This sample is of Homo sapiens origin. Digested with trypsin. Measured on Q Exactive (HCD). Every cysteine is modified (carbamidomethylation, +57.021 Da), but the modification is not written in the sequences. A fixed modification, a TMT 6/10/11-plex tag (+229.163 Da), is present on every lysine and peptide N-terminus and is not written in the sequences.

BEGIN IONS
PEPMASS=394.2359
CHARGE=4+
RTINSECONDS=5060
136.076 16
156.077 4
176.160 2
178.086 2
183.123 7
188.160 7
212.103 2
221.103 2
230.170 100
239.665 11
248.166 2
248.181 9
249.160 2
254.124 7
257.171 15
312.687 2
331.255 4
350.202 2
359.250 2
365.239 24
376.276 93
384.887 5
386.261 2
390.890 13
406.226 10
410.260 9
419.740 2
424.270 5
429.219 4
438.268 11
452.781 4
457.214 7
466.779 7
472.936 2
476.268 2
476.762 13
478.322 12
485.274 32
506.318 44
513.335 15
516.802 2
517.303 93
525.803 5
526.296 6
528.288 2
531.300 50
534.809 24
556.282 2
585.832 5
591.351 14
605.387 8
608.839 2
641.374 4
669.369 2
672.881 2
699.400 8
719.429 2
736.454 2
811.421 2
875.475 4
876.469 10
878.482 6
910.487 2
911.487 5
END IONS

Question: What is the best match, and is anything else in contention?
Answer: YIVNRGEHK
Confidence: secure, 99%

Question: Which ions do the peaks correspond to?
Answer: immonium Y 136.076; intact tag 230.170; y2 2+ 257.171; y3-H2O 2+ 312.687; y4 2+ 350.202; y1-NH3 359.250; a1 365.239; y1 376.276; y5-NH3 2+ 419.740; b5 2+ 438.268; NRGE internal 457.214; b6 2+ 466.779; y6-H2O 2+ 476.268; y6-NH3 2+ 476.762; a2 478.322; y6 2+ 485.274; b2 506.318; y2 513.335; y7-H2O 2+ 525.803; y7-NH3 2+ 526.296; b7 2+ 531.300; y7 2+ 534.809; y8 2+ 591.351; b3 605.387; y4 699.400; b4 719.429